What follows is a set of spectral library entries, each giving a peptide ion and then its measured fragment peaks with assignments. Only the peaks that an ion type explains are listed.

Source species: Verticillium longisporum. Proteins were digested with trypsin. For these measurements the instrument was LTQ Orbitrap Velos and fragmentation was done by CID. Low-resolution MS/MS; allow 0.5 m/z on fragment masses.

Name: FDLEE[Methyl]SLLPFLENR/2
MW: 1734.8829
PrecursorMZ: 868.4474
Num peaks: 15
418.29 54 y3+
419.42 19 y3+ isotope
678.49 24 y5+
775.55 999 y6+
776.69 64 y6+ isotope
830.27 61 b7-H2O+
848.24 133 b7+
888.73 264 y7+
889.79 27 y7+ isotope
943.31 181 b8-H2O+
961.51 236 b8+
962.52 26 b8+ isotope
1001.71 75 y8+
1088.69 65 y9+
1231.69 50 y10+
Confidence: fairly confident